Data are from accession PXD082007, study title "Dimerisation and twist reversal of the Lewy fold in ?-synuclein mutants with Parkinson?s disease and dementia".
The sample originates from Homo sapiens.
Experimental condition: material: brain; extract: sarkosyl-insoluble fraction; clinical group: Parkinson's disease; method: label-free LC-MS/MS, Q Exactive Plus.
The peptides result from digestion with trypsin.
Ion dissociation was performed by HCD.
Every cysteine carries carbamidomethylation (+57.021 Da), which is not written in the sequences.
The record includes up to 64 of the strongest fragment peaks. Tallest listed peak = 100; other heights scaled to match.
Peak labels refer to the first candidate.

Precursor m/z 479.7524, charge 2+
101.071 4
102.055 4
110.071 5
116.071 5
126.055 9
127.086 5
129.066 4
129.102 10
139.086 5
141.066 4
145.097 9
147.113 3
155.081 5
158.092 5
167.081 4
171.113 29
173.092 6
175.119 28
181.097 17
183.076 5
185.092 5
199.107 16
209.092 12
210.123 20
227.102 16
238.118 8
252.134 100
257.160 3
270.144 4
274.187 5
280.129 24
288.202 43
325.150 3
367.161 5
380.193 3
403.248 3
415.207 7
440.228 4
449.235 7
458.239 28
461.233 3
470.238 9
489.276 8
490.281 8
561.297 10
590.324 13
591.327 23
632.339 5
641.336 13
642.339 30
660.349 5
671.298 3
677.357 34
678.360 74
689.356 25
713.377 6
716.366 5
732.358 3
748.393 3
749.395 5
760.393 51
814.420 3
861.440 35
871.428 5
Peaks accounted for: 252.13 = b3-H2O; 760.39 = y8; 288.20 = y2; 861.44 = y9; 171.11 = a2; 175.12 = y1; 689.36 = y7; 181.10 = b2-H2O; 199.11 = b2; 561.30 = y5; 145.10 = TA-CO internal; 173.09 = TA internal; 632.34 = y6; 158.09 = y1-NH3; 155.08 = TA-H2O internal; 101.07 = AG-CO internal; 270.14 = b3; 129.07 = AG internal; 671.30 = b8; 380.19 = b5-H2O
Ranking:
- PTAGAGTDLR - 99%
Modified residues: none
Chemical formula: C39H67N13O15
Precursor mass error: +2.4 ppm
Intensity explained: 47%
Backbone bonds with an ion: 7 of 9
Source protein: NADH-ubiquinone oxidoreductase 75 kDa subunit, mitochondrial (NDUFS1, P28331)
Residues: 373-382
Protein's organism: Homo sapiens
Measured neutral mass: 957.490 Da
Residues whose order the peaks leave open: G6-D8